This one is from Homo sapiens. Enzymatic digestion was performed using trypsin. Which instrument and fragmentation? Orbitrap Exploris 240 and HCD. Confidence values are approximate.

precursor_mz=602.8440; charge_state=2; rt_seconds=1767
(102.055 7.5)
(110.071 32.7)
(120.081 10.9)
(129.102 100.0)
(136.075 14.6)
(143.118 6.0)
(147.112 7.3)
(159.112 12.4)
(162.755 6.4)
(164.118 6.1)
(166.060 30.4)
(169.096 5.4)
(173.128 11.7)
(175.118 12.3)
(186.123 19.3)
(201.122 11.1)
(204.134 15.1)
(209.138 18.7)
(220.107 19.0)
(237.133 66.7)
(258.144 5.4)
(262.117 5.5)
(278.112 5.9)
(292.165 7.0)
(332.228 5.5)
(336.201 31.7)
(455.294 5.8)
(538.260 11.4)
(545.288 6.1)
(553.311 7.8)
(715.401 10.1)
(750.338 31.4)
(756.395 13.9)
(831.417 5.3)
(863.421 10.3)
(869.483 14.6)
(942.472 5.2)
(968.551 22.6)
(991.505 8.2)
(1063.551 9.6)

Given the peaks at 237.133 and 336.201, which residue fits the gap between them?
The observed gap, 99.068, agrees with the residue mass of valine (V), 99.068.

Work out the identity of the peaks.
| m/z | ion |
|---|---|
| 147.112 | y1 +K |
| 204.134 | y2 +G |
| 332.228 | y3 +K |
| 756.395 | y6 +FNY |
| 869.483 | y7 +I |
| 968.551 | y8 +V |
| 553.311 | y9++ +H |
| 237.133 | b2 +VH |
| 336.201 | b3 +V |
| 129.102 | y1-H2O |
| 186.123 | y2-H2O |
| 209.138 | a2 |
| 262.117 | FN internal |
| 278.112 | NY internal |
| 292.165 | YK internal |
| 538.260 | IFNY internal |
| 110.071 | immonium H |
| 120.081 | immonium F |
| 136.075 | immonium Y |

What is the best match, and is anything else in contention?
VHVIFNYKGK (99%)

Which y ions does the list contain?
y1, y2, y3, y6, y7, y8 and y9.